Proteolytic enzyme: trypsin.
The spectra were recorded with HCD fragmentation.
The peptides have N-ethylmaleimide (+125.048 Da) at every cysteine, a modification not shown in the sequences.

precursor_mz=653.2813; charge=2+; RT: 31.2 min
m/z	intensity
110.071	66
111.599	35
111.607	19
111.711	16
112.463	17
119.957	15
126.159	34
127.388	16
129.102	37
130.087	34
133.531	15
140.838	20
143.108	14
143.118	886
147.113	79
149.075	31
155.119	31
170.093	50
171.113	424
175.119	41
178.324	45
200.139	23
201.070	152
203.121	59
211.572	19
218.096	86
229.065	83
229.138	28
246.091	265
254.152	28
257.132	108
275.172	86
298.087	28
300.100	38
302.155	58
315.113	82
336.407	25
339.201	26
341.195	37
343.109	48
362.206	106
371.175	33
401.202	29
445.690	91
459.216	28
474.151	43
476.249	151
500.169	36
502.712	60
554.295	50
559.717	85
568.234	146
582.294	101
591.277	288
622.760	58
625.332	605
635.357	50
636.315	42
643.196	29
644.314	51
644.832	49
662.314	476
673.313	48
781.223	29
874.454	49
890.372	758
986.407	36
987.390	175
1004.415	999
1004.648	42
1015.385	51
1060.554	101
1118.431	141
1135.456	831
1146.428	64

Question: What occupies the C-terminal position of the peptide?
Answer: Lysine, i.e. K.

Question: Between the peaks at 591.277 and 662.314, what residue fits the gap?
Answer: The gap is 71.037, which matches alanine (A), residue mass 71.037.

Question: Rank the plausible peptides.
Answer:
  AVMNCADNSGAK, probability 0.99

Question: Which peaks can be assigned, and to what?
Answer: y1 (147.11) | y3 (275.17) | y4 (362.21) | y5 (476.25) | y6 (591.28) | y7 (662.31) | y8 (890.37) | y8²⁺ (445.69) | y9 (1004.42) | y9²⁺ (502.71) | y10 (1135.46) | y10²⁺ (568.23) | b2 (171.11) | b3 (302.16) | y1-H2O (129.10) | y1-NH3 (130.09) | y2-H2O (200.14) | y9-H2O (986.41) | y9-NH3 (987.39) | y10-NH3 (1118.43) | y10-NH3²⁺ (559.72) | a2 (143.12) | int MN-CO (218.10) | int MN (246.09) | int CA (300.10) | int NC-CO (315.11) | int NC (343.11) | int MNC (474.15)